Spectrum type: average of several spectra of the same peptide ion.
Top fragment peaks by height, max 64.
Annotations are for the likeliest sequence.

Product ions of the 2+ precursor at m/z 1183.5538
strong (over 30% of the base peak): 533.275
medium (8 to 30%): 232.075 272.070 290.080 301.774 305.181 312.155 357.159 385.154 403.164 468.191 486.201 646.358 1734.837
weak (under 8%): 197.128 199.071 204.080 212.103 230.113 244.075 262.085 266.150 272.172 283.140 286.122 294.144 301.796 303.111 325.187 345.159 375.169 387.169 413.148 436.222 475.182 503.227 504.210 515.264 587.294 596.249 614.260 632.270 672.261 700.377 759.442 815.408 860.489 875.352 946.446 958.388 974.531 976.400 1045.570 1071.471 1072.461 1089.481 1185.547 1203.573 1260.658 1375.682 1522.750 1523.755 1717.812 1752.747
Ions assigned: 305.181 y3 +GTK, 436.222 y4 +M, 533.275 y5 +P, 646.358 y6 +I, 759.442 y7 +L, 860.489 y8 +T, 974.531 y9 +N, 1045.570 y10 +A, 1260.658 y12 +NT, 1375.682 y13 +D, 1522.750 y14 +F, 1734.837 y16 +PD, 290.080 b2 +EC[+57.0215], 403.164 b3 +L, 504.210 b4 +T, 632.270 b5 +Q, 515.264 y5-18, 1717.812 y16-17, 272.070 b2-18, 385.154 b3-18, 486.201 b4-18, 614.260 b5-18, 262.085 a2, 375.169 a3, 212.103 internal TQ-18, 230.113 internal TQ, 286.122 internal PMG, 387.169 internal PMGT, 475.182 internal PDFD, 503.227 internal C[+57.0215]LTQ, 1523.755 y14+i
Assignment: EC[+57.0215]LTQPDFDNTANTLIPMGTK
How sure: 99%
Chemical formula: C100H160N26O36S2
Theoretical neutral mass: 2365.0930 Da
Cleavages seen: 15 of 20

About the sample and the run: The sample was sourced from Escherichia coli. Peptide fragmentation: HCD.